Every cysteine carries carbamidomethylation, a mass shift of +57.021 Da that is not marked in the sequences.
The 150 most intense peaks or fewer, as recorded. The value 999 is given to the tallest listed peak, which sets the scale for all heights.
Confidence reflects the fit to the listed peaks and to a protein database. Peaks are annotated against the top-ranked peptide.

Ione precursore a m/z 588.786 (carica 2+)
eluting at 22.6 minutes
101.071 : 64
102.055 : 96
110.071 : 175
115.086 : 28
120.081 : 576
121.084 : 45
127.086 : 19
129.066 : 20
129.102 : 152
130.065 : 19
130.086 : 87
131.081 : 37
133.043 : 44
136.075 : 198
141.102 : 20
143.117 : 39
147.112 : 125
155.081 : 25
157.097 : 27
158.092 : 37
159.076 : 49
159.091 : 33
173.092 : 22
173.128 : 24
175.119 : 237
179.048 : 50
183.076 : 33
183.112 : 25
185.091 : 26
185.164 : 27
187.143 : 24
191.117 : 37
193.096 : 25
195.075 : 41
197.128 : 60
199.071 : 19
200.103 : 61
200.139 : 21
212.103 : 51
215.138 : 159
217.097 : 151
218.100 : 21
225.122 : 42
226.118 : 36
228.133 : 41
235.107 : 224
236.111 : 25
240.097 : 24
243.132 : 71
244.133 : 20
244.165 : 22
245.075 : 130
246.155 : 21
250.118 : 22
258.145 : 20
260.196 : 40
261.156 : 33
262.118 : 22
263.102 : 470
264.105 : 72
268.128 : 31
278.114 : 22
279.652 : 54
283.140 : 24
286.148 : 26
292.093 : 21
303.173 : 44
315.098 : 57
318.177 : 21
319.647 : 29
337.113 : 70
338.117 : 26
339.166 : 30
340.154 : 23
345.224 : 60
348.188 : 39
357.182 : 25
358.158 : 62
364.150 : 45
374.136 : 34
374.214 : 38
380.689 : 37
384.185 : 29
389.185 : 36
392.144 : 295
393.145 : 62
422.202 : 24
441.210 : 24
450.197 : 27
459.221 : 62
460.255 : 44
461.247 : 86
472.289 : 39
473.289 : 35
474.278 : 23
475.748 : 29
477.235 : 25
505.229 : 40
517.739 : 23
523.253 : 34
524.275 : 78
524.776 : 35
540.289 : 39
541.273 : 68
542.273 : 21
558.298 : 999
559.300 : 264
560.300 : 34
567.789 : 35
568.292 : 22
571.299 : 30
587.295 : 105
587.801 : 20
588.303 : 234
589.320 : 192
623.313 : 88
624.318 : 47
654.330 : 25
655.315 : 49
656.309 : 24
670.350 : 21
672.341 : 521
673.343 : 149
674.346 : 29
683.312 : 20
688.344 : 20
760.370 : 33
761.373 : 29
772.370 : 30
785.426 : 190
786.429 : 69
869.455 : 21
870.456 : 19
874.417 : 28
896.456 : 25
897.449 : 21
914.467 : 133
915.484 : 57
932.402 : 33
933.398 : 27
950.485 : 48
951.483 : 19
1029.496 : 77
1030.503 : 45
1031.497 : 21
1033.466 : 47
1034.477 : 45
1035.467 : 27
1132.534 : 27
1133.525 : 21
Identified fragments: y5 558.298; immonium F 120.081; y6 672.341; b2 263.102; b3 392.144; y5 isotope 559.300; y1 175.119; a2 235.107; y7 785.426; internal EL-CO 215.138; y6 isotope 673.343; y8 914.467; internal DE 245.075; immonium E 102.055; y4 461.247; y9 1029.496; b2 isotope 264.105; internal EL 243.132; y7 isotope 786.429; y5-NH3 541.273; immonium Q 101.071; internal DEL 358.158; b3 isotope 393.145; internal AQ 200.103; y5++ 279.652; internal NP 212.103; y6-NH3 655.315; internal SA 159.076; immonium F isotope 121.084; y9 isotope 1030.503; a3 364.150; y2 303.173; internal EL-H2O 225.122; internal LN 228.133; b4 505.229; y5-H2O 540.289; y3 374.214; y1-NH3 158.092; internal SA-CO 131.081; b3-H2O 374.136; y5 2nd isotope 560.300; y6 2nd isotope 674.346; internal PSAQ 384.185; internal PS-CO 157.097; internal PS 185.091; y2-NH3 286.148; a2 isotope 236.111; y6-H2O 654.330; a4 477.235; y8-H2O 896.456; internal LN-CO 200.139; y5-NH3 isotope 542.273; internal EL isotope 244.133
Best match: FDELNPSAQR (almost certain)
Formula: C50H77N15O18
Calculated monoisotopic mass: 1175.5571 Da
Matched intensity: 59%
Species: Homo sapiens
Residues whose order the peaks leave open: none

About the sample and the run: Organism(s): Homo sapiens. Conditions of this sample: run type: fraction series; strain: MHCC97H; material: cells; health: hepatocellular carcinoma; method: Q Exactive, data-dependent LC-MS/MS. The fragmentation method was HCD.